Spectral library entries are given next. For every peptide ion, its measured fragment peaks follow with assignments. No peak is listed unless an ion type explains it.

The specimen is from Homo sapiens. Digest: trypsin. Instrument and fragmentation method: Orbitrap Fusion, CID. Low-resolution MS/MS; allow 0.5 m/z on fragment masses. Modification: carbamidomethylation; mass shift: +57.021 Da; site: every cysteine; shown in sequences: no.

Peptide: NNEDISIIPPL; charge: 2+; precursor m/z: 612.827
mz 326.19 intensity 1000 y3
mz 229.14 intensity 133 y2 or b2
mz 768.39 intensity 87 b7-18
mz 656.22 intensity 84 b6-17
mz 655.30 intensity 72 b6-18
mz 786.38 intensity 69 b7
mz 882.45 intensity 64 b8-17
mz 586.18 intensity 58 b5
mz 473.15 intensity 53 b4
mz 752.49 intensity 48 y7
mz 673.39 intensity 47 b6
mz 881.44 intensity 45 b8-18
mz 899.54 intensity 41 b8
Probability correct: 0.99

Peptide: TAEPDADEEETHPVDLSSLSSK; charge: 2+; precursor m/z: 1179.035
mz 1028.73 intensity 1000 y19^2
mz 1032.59 intensity 445 y10
mz 1170.34 intensity 391 precursor-18^2
mz 1093.34 intensity 291 y20^2
mz 1325.65 intensity 156 b12
mz 922.64 intensity 155 y17^2
mz 1128.82 intensity 140 y21^2
mz 829.40 intensity 82 b8
mz 399.20 intensity 80 b4
mz 836.50 intensity 74 y8
mz 521.30 intensity 73 y5
mz 721.33 intensity 72 y7
mz 321.31 intensity 66 y3
mz 1270.73 intensity 60 y12
mz 958.54 intensity 58 b9
Probability correct: 0.99

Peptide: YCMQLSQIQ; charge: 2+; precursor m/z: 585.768
mz 911.52 intensity 1000 b7
mz 260.12 intensity 579 y2
mz 147.03 intensity 573 y1
mz 912.48 intensity 534 b7 13C
mz 130.03 intensity 409 y1-17
mz 583.21 intensity 389 b4
mz 696.30 intensity 362 b5
mz 893.37 intensity 331 b7-18
mz 475.38 intensity 236 y4
mz 324.14 intensity 210 b2
mz 588.39 intensity 209 y5
mz 783.34 intensity 205 b6
mz 388.27 intensity 200 y3
mz 1024.29 intensity 194 b8
mz 1007.42 intensity 186 y8 or b8-17
mz 765.35 intensity 184 b6-18
mz 371.29 intensity 181 y3-17
Probability correct: 0.99